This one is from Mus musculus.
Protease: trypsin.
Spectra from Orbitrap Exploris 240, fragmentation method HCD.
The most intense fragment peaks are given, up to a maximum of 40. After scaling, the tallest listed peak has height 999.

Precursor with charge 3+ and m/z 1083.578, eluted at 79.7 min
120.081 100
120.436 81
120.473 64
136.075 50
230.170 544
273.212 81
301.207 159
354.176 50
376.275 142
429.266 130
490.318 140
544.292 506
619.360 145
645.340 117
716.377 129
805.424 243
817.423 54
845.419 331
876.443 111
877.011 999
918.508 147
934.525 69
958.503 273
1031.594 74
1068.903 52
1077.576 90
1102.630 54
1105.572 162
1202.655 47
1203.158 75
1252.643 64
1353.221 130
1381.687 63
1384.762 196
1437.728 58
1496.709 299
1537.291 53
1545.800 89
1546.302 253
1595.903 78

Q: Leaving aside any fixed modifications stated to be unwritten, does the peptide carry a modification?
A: Yes. Mods: a TMT 6/10/11-plex tag on the N-terminus and a TMT 6/10/11-plex tag on K25.

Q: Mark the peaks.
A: 376.275 y1 +K[+229.1629]; 490.318 y2 +N; 619.360 y3 +E; 805.424 y5 +GE; 918.508 y6 +L; 1031.594 y7 +L; 1102.630 y8 +A; 1384.762 y11 +PAN; 877.011 y14^2 +VRL; 934.525 y15^2 +D; 1202.655 y19^2; 1353.221 y22^2 +TAE; 301.207 b1 +[+229.1629]-A; 429.266 b2 +Q; 544.292 b3 +D; 645.340 b4 +T; 716.377 b5 +A; 845.419 b6 +E; 958.503 b7 +L; 1105.572 b8 +F; 1252.643 b9 +F; 1381.687 b10 +E; 1496.709 b11 +D; 876.443 b13^2 +VR; 273.212 a1; 817.423 a6; 1077.576 parent-18^3; 354.176 int(PANA); 120.081 imm. F; 230.170 cleaved tag; 1203.158 y19^2 13C

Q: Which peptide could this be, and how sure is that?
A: [+229.1629]-AQDTAELFFEDVRLPANALLGEENK[+229.1629] (prob. 99%)